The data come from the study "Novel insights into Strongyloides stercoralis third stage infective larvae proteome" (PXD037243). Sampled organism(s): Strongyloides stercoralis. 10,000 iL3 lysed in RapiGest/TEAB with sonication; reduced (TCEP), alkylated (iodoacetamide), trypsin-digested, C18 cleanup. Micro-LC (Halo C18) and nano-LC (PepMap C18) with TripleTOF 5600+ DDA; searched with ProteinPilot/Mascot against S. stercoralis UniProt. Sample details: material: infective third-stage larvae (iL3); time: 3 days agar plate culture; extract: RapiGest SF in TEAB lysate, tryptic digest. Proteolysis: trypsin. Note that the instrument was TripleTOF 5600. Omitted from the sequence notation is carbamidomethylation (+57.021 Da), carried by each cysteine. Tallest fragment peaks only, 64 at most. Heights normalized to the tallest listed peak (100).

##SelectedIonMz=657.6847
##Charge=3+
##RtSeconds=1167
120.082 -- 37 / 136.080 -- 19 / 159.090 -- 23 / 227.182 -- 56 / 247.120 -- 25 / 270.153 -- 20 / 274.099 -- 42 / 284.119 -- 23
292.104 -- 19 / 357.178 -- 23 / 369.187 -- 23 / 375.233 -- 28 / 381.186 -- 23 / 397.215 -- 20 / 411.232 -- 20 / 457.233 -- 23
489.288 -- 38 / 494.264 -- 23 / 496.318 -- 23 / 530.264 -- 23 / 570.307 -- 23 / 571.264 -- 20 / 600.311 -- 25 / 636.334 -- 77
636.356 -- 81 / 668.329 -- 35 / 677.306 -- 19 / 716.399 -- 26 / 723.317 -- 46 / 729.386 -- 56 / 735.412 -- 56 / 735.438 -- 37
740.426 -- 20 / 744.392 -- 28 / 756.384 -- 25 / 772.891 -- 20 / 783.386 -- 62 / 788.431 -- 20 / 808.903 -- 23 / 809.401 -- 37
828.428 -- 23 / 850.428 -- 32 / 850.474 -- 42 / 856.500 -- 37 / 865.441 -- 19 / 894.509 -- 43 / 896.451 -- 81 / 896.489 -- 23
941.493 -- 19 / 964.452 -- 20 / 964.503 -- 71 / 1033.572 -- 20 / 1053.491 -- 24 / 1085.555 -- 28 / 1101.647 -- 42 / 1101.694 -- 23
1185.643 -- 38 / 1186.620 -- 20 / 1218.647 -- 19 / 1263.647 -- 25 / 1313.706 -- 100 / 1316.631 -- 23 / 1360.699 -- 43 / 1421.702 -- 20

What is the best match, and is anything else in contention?
ILLSSPPGELNDVFNSIR
Reliability: 0.90
Runners-up: none

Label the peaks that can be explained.
375.233 = y(3), 489.288 = y(4), 636.356 = y(5), 735.412 = y(6), 850.428 = y(7), 964.503 = y(8), 1263.647 = y(11), 1360.699 = y(12), 729.386 = y(13)^2, 772.891 = y(14)^2, 227.182 = b(2), 894.509 = b(9), 496.318 = b(5)-H2O, 1218.647 = b(12)-H2O, 357.178 = ELN internal, 397.215 = PGEL internal, 494.264 = PPGEL internal, 120.082 = F immonium

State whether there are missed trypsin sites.
None.